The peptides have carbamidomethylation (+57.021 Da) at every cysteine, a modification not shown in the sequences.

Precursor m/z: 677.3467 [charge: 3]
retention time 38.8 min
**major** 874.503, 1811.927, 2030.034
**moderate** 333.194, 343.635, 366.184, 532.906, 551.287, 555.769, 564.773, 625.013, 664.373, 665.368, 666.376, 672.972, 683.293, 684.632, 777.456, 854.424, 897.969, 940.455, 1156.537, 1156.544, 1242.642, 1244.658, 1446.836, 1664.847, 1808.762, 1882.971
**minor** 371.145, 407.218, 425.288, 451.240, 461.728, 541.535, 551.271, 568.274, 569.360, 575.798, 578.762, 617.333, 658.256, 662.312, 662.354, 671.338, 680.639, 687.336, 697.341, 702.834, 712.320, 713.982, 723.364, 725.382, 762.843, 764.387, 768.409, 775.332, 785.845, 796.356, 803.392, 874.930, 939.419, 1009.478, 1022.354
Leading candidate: FAFEKYPGSEPLLTTAMK
Confidence: very high, 99%
Mods: none; Calculated monoisotopic mass: 2029.0231 Da; Backbone bonds with an ion: 10 of 17; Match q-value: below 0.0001; Species: Caulobacter vibrioides; Observed mass: 2029.018 Da; Stretches of unproven order: K5-Y6, P7-G8, S9-E10, T14-K18
Peak labels:
| m/z | ion |
|---|---|
| 366.18 | b3 |
| 461.73 | b8-H2O 2+ |
| 551.29 | y5 |
| 568.27 | FEKY internal |
| 578.76 | b10 2+ |
| 664.37 | y6 |
| 671.34 | parent-H2O 3+ |
| 768.41 | y14 2+ |
| 777.46 | y7 |
| 874.50 | y8 |
| 897.97 | y16-NH3 2+ |
| 940.46 | b8 |
| 1009.48 | b9-H2O |
| 1156.54 | b10 |
| 1244.66 | y12 |
| 1664.85 | y15 |
| 1811.93 | y16 |
| 1882.97 | y17 |
| 2030.03 | parent |

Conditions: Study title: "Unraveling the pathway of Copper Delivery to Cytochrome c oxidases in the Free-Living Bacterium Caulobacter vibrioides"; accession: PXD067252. The sample was obtained from Caulobacter vibrioides NA1000. Conditions of this sample: strain: NA1000; material: whole cells. Peptides were produced with trypsin as the protease. Source instrument: timsTOF Pro.